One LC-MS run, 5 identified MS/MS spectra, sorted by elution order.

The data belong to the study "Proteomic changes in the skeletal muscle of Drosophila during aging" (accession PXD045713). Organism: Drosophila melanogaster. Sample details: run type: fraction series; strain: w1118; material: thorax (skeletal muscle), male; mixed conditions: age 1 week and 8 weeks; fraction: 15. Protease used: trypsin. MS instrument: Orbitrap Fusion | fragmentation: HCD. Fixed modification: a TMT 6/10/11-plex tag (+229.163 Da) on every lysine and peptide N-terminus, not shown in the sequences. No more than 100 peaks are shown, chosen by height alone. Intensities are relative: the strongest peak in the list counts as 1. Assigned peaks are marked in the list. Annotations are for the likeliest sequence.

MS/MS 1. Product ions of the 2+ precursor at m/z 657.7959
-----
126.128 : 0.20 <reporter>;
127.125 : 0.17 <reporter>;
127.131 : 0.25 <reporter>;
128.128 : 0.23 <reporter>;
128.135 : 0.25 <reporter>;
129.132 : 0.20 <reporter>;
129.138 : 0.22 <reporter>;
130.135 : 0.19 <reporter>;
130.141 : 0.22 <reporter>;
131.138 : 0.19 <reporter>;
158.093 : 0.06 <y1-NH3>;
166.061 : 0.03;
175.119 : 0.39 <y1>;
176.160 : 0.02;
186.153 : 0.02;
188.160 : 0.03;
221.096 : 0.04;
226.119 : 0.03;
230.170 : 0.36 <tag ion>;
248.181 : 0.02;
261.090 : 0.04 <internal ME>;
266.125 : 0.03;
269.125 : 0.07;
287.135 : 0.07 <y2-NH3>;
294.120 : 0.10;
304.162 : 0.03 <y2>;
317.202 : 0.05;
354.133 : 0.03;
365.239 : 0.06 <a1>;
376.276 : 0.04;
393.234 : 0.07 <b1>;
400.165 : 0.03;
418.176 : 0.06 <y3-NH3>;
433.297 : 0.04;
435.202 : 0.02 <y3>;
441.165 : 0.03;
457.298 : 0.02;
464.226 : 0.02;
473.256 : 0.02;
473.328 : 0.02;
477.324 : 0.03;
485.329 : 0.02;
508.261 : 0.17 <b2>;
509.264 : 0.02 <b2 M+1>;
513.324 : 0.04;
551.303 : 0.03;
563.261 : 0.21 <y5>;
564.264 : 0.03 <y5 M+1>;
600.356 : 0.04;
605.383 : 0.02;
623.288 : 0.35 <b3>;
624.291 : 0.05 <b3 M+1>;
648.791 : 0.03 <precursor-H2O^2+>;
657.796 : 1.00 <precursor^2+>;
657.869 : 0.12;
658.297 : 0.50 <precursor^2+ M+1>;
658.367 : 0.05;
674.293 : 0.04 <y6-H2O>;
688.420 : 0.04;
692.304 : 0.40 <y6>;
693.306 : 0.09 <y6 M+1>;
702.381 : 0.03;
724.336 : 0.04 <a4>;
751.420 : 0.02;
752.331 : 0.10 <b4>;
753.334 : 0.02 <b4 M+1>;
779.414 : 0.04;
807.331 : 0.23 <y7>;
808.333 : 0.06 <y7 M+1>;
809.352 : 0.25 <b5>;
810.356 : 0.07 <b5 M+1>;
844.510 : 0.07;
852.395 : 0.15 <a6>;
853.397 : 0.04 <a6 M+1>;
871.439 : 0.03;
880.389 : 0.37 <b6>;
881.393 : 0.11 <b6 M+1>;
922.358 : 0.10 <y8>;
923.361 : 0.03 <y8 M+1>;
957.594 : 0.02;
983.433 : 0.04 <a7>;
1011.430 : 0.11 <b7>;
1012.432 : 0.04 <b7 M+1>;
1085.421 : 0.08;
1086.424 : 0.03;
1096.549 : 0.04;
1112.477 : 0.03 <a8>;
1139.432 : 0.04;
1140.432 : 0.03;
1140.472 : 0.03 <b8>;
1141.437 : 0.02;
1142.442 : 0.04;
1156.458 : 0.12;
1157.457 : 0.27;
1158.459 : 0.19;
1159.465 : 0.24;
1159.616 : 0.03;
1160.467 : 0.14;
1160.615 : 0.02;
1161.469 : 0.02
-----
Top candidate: YDDEGAMER, 99%

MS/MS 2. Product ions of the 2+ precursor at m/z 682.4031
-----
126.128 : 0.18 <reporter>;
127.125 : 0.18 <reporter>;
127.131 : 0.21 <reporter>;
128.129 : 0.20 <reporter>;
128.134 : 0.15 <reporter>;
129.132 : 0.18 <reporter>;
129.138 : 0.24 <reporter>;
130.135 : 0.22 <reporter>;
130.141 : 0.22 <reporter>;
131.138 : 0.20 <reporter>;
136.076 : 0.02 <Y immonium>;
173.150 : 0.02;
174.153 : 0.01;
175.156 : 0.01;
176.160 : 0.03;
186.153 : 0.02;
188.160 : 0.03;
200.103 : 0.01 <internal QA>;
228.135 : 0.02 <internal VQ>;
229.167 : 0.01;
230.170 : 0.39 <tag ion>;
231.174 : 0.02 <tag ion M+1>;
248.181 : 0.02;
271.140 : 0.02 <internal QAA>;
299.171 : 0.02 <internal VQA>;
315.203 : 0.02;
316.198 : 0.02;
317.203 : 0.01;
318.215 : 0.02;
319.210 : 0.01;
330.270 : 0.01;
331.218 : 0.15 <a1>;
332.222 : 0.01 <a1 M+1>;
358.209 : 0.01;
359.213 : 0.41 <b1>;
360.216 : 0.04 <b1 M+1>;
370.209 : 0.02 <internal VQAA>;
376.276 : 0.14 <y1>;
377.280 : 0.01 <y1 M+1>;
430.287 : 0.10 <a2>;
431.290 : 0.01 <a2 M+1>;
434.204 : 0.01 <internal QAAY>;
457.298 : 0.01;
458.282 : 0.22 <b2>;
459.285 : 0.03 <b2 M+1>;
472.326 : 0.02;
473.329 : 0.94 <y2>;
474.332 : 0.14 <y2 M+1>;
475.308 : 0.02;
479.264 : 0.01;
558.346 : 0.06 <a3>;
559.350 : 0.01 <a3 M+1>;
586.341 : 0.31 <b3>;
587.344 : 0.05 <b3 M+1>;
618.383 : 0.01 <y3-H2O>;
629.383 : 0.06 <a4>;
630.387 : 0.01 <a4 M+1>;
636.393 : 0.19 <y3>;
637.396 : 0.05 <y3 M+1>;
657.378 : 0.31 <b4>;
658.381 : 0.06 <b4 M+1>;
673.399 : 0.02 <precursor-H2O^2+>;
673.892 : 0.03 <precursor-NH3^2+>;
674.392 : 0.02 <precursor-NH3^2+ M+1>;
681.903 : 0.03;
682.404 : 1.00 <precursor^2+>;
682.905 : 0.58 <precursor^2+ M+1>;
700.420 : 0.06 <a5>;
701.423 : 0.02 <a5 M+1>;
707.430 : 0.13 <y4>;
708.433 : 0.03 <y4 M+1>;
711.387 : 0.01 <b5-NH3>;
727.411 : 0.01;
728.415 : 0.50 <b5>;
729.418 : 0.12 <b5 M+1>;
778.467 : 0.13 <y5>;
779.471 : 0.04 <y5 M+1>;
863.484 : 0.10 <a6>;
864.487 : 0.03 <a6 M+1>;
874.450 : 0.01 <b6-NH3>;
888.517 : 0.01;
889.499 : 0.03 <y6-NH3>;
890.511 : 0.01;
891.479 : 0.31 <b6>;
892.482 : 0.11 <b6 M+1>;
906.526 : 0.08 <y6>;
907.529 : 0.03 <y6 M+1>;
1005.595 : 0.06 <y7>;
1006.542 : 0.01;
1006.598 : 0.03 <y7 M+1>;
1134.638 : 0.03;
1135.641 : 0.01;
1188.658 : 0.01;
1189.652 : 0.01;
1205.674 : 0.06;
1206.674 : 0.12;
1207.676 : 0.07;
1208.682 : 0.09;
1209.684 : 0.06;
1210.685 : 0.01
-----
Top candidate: EVQAAYPK, 99%

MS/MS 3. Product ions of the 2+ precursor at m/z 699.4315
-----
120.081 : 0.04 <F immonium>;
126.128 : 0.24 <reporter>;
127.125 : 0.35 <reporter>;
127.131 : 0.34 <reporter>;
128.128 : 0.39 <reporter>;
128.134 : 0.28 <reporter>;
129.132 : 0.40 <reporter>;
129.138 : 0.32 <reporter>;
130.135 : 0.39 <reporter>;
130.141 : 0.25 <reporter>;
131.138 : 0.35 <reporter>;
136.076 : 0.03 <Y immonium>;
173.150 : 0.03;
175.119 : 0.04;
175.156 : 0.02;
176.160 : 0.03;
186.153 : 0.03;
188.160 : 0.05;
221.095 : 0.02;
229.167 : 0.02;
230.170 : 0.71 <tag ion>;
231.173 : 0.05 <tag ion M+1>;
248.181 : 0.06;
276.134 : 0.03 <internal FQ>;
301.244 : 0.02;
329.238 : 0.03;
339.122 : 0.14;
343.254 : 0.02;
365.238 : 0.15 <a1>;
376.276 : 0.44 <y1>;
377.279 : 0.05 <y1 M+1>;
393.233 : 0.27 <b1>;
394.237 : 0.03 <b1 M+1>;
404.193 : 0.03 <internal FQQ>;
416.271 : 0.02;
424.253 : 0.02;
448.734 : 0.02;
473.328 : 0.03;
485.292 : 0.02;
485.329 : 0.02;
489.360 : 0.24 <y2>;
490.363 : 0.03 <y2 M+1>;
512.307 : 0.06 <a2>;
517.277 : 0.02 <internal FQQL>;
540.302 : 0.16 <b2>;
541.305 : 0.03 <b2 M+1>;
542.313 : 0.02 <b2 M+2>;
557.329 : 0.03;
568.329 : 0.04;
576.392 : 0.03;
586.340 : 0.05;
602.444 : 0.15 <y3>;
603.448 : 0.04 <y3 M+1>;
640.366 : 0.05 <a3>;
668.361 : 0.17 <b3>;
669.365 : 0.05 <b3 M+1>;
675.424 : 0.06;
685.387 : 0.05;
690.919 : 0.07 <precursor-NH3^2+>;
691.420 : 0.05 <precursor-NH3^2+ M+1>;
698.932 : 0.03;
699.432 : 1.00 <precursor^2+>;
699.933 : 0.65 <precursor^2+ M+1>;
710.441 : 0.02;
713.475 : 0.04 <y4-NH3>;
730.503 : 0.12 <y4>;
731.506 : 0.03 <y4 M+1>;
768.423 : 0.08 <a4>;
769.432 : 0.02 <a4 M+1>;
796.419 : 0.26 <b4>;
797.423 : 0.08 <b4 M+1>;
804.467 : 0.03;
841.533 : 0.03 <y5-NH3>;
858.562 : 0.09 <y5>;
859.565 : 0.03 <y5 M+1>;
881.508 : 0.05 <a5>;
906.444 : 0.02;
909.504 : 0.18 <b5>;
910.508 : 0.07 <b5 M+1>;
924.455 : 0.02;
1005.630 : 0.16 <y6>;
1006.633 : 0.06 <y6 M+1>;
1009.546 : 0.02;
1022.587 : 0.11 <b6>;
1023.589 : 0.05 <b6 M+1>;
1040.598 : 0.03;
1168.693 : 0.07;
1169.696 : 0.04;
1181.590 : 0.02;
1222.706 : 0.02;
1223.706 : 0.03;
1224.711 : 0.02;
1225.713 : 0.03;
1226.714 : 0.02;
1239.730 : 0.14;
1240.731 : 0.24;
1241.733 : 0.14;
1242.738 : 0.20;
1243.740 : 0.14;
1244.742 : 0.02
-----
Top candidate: YFQQLLK, 99%

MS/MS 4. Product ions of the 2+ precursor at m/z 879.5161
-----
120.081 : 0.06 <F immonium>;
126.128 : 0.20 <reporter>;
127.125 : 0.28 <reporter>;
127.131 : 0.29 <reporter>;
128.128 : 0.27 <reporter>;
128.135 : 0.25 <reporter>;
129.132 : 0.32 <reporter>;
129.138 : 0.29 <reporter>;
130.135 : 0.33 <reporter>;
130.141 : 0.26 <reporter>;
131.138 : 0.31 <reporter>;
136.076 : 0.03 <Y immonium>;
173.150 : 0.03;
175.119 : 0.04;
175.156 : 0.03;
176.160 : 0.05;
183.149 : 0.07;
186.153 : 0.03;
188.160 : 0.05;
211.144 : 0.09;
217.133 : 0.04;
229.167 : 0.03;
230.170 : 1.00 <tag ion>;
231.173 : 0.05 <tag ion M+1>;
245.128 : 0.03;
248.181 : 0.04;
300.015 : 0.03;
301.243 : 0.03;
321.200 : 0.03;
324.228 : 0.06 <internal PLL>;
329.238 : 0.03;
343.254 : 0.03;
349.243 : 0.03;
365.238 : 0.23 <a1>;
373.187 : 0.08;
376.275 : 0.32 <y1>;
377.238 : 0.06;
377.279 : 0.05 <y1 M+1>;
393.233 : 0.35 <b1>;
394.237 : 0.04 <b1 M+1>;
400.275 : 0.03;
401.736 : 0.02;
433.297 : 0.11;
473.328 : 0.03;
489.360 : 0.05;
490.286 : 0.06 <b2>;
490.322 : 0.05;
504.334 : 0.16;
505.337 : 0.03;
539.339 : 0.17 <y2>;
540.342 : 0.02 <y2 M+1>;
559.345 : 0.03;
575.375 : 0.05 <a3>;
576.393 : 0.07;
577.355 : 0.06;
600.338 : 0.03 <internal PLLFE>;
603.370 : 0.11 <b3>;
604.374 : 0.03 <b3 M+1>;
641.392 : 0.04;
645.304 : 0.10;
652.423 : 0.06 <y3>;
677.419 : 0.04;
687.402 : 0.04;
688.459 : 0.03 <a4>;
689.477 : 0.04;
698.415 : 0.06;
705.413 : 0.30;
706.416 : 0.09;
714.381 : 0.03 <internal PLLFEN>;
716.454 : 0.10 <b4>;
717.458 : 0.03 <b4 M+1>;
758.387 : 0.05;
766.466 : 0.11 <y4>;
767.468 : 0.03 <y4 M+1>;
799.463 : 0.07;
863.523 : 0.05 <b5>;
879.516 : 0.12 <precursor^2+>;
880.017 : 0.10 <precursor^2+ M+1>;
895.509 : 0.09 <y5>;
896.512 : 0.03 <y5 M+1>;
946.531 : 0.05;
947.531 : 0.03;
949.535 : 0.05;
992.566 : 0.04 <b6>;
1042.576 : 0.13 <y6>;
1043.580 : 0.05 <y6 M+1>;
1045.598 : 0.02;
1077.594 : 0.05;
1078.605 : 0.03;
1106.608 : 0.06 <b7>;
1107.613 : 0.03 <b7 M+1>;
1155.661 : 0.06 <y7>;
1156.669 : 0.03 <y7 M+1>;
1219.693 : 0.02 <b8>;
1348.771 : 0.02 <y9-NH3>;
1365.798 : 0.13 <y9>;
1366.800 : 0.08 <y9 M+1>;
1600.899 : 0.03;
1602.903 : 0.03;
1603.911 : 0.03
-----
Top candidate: YPLLFENLYK, 99%

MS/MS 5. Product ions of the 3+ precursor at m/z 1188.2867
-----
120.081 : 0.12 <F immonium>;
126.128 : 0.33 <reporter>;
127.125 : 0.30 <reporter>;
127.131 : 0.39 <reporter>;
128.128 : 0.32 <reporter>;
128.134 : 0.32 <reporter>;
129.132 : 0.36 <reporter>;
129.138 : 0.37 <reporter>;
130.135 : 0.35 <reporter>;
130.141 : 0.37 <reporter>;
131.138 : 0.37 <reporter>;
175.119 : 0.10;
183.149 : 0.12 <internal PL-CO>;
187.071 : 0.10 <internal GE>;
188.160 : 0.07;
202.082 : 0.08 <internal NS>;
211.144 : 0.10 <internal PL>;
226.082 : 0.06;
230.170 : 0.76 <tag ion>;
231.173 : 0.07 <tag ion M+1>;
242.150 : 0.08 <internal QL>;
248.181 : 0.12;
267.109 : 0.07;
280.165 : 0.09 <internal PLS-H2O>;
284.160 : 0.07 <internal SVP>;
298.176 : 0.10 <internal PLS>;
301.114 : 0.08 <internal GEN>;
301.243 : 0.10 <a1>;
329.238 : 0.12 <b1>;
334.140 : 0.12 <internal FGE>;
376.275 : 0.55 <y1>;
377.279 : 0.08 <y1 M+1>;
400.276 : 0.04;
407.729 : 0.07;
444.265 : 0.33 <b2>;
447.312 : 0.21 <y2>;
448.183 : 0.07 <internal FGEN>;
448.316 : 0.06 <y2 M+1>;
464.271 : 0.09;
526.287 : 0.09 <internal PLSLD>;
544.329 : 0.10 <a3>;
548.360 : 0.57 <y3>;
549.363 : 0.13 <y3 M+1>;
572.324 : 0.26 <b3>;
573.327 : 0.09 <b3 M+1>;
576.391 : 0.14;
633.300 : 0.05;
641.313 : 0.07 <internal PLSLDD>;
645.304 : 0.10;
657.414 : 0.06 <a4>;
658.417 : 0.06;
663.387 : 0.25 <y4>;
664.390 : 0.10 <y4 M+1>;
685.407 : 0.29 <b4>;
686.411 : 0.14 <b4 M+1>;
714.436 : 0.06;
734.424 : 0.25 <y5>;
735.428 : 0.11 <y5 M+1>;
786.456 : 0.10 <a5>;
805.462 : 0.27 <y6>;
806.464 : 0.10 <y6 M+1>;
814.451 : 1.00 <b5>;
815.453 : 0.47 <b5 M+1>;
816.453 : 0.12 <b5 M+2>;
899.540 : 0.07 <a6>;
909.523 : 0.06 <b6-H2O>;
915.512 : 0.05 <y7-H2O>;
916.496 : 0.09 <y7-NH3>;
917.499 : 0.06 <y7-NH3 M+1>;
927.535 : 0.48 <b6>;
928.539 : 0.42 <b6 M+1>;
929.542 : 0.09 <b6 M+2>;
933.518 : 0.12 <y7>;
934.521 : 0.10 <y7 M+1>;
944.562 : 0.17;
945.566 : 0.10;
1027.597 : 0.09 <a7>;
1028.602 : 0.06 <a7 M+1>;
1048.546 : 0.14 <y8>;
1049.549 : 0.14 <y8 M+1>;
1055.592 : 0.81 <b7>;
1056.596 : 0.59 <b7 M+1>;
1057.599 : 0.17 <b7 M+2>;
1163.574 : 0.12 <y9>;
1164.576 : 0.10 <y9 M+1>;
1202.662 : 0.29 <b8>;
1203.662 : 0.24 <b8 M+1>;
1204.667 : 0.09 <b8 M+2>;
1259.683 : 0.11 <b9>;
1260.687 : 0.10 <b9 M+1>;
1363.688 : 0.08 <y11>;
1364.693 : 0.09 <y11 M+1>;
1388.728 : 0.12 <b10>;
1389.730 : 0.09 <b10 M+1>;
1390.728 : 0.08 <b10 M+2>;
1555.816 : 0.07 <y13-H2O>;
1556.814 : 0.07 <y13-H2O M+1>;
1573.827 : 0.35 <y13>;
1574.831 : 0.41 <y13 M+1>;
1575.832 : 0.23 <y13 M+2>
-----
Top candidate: VDQLELQFGENSTISVPLSLDDQAADTAK, 99%